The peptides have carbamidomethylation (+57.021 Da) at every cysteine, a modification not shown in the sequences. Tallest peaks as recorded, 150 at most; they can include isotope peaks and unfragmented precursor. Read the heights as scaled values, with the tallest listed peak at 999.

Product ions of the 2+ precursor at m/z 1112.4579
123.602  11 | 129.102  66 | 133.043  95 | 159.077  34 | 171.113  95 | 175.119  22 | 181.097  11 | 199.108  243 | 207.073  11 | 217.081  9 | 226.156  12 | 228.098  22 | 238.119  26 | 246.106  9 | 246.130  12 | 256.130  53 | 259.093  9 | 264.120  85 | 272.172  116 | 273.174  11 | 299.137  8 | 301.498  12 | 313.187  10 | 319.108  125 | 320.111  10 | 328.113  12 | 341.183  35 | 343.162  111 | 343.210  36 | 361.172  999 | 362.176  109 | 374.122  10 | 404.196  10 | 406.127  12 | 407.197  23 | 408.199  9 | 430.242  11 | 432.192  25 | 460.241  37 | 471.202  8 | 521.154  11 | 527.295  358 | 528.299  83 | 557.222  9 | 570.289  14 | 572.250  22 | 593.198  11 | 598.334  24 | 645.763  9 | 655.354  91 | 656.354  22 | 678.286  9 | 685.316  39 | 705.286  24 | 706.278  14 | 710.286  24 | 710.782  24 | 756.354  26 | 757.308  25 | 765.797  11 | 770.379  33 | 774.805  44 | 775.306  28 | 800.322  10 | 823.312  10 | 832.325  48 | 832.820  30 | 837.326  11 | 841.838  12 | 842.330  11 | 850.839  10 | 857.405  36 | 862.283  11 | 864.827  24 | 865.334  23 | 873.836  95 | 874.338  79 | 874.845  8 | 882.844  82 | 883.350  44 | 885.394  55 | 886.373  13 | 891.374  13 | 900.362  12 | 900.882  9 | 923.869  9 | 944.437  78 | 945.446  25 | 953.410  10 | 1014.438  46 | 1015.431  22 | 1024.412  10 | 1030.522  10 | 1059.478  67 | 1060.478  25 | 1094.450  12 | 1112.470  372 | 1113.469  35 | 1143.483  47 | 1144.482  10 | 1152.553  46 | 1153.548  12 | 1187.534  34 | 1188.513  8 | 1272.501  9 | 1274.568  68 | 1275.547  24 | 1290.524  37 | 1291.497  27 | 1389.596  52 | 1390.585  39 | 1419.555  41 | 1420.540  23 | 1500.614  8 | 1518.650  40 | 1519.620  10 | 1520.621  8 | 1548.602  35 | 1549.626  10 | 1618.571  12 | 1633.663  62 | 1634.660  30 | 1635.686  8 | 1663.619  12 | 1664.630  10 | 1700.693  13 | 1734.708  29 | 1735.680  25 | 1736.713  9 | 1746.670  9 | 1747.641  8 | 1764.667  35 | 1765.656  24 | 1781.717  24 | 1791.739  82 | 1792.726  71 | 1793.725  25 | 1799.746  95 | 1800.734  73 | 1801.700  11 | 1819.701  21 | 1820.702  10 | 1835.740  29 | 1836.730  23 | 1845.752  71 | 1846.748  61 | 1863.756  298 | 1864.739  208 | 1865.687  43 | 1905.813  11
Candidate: KPGSAEDAEEEM[+15.9949]EEDTVPTGS
Posterior probability: 0.99
Modifications: oxidation on M12
Share of listed intensity explained: 51%
Backbone bonds with an ion: 14 of 20
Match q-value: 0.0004
Measured neutral mass: 2222.901 Da
Ion assignments: 361.172 = y4, 1863.756 = b17, 199.108 = internal PT, 343.162 = y4-H2O, 362.176 = y4 isotope, 1799.746 = b17-CH4SO, 873.836 = b16-H2O++, 171.113 = internal PT-CO, 264.120 = y3, 882.844 = b16++, 874.338 = b16-H2O++ isotope, 1800.734 = b17-CH4SO isotope, 1845.752 = b17-H2O, 1846.748 = b17-H2O isotope, 885.394 = b9, 256.130 = internal PTG, 832.325 = b15++, 1143.483 = b11, 1014.438 = b10, 883.350 = b16++ isotope, 774.805 = b14++, 1419.555 = b13, 685.316 = b7, 1290.524 = b12, 460.241 = y5, 857.405 = a9, 1764.667 = b16, 1548.602 = b14, 159.077 = internal SA, 832.820 = b15++ isotope, 775.306 = b14++ isotope, 238.119 = internal PTG-H2O, 756.354 = b8, 710.782 = b13++ isotope, 710.286 = b13++, 572.250 = b11++, 570.289 = b6, 406.127 = internal EEM[+15.9949], 226.156 = b2, 1663.619 = b15, 181.097 = internal PT-H2O, 765.797 = b14-H2O++, 521.154 = internal M[+15.9949]EED, 1144.482 = b11 isotope, 823.312 = b15-H2O++, 1664.630 = b15 isotope, 374.122 = internal EED, 557.222 = internal PGSAED, 645.763 = b12++, 259.093 = internal EE, 923.869 = b17-NH3++, 1272.501 = b12-H2O, 1746.670 = b16-H2O, 217.081 = internal DT, 246.106 = y3-H2O, 1747.641 = b16-NH3, 874.845 = b16-H2O++ 2nd isotope

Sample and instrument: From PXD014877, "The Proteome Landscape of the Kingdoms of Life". The sample: organism: Gallus gallus; fraction: high-pH fraction 7. Digestion of the proteins employed trypsin. The instrument in this experiment was Q Exactive; ions were fragmented by HCD.